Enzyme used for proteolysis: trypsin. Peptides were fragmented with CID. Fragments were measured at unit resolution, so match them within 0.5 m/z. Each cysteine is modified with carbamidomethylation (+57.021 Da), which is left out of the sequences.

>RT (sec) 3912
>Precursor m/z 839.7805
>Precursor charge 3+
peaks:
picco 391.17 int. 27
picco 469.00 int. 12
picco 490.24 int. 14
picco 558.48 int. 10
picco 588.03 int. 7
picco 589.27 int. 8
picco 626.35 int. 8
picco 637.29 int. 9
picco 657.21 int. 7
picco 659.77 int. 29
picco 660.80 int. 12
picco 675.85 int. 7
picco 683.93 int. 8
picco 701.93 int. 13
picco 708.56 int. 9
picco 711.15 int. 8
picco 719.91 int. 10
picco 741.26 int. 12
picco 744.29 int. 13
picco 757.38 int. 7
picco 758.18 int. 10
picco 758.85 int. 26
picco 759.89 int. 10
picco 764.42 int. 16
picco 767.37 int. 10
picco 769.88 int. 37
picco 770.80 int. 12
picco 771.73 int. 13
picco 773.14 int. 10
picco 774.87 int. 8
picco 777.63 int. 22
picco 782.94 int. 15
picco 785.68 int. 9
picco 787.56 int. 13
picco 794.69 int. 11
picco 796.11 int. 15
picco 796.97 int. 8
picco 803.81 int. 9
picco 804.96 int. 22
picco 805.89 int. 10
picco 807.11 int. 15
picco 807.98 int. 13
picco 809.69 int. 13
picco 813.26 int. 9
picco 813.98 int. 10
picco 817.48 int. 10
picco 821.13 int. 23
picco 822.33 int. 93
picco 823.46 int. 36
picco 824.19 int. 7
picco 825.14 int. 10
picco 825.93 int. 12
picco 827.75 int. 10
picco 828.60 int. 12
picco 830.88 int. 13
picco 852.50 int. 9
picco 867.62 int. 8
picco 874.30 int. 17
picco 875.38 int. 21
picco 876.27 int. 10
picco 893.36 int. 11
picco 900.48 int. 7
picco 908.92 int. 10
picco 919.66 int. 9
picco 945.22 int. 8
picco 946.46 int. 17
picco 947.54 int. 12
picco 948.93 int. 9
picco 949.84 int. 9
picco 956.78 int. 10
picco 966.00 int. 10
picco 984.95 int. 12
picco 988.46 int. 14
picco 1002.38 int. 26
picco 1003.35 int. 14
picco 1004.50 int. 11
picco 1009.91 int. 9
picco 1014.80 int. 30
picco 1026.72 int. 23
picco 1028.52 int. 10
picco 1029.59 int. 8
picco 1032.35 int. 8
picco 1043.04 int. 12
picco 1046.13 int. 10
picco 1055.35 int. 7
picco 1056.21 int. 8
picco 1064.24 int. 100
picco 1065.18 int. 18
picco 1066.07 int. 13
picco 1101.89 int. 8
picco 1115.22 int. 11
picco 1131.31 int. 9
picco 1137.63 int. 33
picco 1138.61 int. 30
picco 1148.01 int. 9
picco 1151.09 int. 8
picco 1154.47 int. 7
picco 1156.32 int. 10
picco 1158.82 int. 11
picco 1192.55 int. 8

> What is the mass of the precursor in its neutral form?
Result 2516.320 Da; calc: (m/z − 1.00728) × 3.

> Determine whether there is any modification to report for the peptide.
None.

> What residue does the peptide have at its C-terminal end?
It is lysine (K).

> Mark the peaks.
391.17  y3
589.27  y5
817.48  y7
966.00  y19++
637.29  b12++
701.93  b13++
822.33  b16++
1064.24  b21++
1137.63  b22++
490.24  y4 or b4
1014.80  y20++ or b20++

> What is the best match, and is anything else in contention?
VKVYPEGSNEAVEIGAGDLVVFPK
Confidence: high
Other possibilities: none

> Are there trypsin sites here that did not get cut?
1 skipped, after K2.

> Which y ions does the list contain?
y3, y5, y7 and y19.

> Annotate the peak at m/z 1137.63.
For m/z 1137.63, the assignment is b22++: the first 22 residues (VKVYPEGSNEAVEIGAGDLVVF), charge 2+.